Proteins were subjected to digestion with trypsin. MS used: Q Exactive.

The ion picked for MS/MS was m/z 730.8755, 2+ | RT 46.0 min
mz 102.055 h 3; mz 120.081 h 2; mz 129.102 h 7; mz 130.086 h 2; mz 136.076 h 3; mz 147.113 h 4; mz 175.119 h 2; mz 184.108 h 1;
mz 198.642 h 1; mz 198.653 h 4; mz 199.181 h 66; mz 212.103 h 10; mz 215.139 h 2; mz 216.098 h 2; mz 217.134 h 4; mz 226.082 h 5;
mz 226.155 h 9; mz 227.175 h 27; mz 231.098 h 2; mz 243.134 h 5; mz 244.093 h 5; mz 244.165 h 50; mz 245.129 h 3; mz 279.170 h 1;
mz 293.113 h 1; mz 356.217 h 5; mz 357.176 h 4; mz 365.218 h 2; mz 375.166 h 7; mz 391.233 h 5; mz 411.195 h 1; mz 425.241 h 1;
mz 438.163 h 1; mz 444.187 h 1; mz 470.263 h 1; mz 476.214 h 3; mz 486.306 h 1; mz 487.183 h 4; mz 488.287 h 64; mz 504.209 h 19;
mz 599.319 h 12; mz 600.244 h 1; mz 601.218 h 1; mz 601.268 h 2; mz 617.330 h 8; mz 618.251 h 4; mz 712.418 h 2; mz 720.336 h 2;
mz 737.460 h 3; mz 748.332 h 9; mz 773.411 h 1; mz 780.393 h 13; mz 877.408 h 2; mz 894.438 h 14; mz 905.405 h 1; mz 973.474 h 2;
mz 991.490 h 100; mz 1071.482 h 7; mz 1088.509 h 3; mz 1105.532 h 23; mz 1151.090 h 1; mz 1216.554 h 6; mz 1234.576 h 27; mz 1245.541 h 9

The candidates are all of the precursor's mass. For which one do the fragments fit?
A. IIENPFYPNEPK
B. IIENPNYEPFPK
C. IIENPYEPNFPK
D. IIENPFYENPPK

B

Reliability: 99%
Fragment matches:
E immonium 102.055
F immonium 120.081
y1-18 129.102
y1-17 130.086
Y immonium 136.076
y1 147.113
int. NP-28 184.108
a2 199.181
int. NP 212.103
int. IE-28 215.139
int. EN-28 216.098
int. PF-28 217.134
int. EN-18 226.082
y2-18 226.155
b2 227.175
int. IE 243.134
int. EN 244.093
y2 244.165
int. PF 245.129
int. YE 293.113
b3 356.217
int. IEN 357.176
int. PNY 375.166
y3 391.233
b4 470.263
y4 488.287
int. PNYE 504.209
y5-18 599.319
y5 617.330
int. PNYEPF 748.332
y6 780.393
y7-17 877.408
y7 894.438
y8 991.490
y9-17 1088.509
y9 1105.532
y10-18 1216.554
y10 1234.576